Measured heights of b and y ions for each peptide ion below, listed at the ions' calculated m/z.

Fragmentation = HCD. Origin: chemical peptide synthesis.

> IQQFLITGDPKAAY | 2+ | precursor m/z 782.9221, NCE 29
(182.081, 7) [y1]  (242.150, 51) [b2]  (253.118, 3) [y2]  (324.155, 1) [y3]  (370.208, 36) [b3]
(452.250, 3) [y4]  (517.277, 23) [b4]  (549.303, 100) [y5]  (630.361, 19) [b5]  (656.867, 1) [b12^2]
(662.351, 1) [y12^2]  (664.330, 3) [y6]  (692.385, 1) [b13^2]  (721.352, 15) [y7]  (743.445, 6) [b6]
(822.399, 38) [y8]  (844.493, 2) [b7]  (935.483, 29) [y9]  (1016.541, 2) [b9]  (1048.567, 18) [y10]
(1195.636, 16) [y11]  (1323.694, 13) [y12]

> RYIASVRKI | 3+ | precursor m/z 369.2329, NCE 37
(132.102, 4) [y1]  (260.197, 13) [y2]  (301.703, 2) [y5^2]  (320.172, 100) [b2]  (416.298, 15) [y3]
(423.751, 7) [b7^2]  (433.256, 56) [b3]  (487.798, 3) [b8^2]  (504.293, 14) [b4]  (515.366, 17) [y4]
(591.325, 7) [b5]  (602.398, 47) [y5]  (673.436, 26) [y6]  (690.393, 3) [b6]

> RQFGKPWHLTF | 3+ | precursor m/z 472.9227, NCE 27
(166.086, 55) [y1]  (267.134, 30) [y2]  (285.167, 5) [b2]  (309.180, 2) [b5^2]  (357.706, 3) [b6^2]
(380.218, 1) [y3]  (400.708, 11) [y6^2]  (432.235, 8) [b3]  (450.746, 2) [b7^2]  (489.257, 39) [b4]
(517.277, 5) [y4]  (519.275, 100) [b8^2]  (575.817, 53) [b9^2]  (617.352, 34) [b5]  (626.341, 27) [b10^2]
(703.356, 2) [y5]  (800.409, 13) [y6]  (900.484, 2) [b7]

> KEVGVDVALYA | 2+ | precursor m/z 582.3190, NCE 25
(253.118, 46) [y2]  (364.203, 2) [b7^2]  (366.202, 3) [y3]  (399.721, 8) [b8^2]  (437.239, 1) [y4]
(456.263, 7) [b9^2]  (513.303, 5) [b5]  (537.795, 3) [b10^2]  (628.330, 2) [b6]  (727.398, 7) [b7]
(798.436, 31) [b8]  (911.520, 100) [b9]  (1074.583, 2) [b10]